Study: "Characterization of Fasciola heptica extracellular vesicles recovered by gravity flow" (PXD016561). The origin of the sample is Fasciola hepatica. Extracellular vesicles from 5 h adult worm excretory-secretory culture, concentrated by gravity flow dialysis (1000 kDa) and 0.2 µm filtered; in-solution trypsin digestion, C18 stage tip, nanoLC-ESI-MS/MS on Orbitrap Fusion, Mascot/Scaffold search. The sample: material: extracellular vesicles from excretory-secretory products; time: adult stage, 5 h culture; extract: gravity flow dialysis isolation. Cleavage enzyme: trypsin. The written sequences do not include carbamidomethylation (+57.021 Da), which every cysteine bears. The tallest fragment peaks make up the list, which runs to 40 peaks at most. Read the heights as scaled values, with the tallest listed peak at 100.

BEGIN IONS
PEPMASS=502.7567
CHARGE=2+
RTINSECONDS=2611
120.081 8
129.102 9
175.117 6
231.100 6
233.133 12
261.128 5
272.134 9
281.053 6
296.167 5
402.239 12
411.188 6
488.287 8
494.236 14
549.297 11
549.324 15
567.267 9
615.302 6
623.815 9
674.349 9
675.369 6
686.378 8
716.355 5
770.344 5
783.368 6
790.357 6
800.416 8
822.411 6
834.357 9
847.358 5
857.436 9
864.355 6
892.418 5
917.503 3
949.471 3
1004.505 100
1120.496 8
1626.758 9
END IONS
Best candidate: FGNHFLNR
Confidence: confident, 99%
Modifications: none
Elemental formula: C46H65N15O11
Share of listed intensity explained: 52%
Backbone bonds with an ion: 7 of 7
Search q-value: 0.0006
Protein match: Receptor Mediated Endocytosis family member (D915_004572, A0A2H1CDS8)
Position in protein: 122-129
Protein's organism: Fasciola hepatica
Measured neutral mass: 1003.499 Da
Labelled peaks: immonium F 120.081, y1 175.117, y2-NH3 272.134, y3 402.239, precursor-NH3²⁺ 494.236, y4 549.324, y5 686.378, b6 716.355, y6 800.416, y7 857.436, precursor 1004.505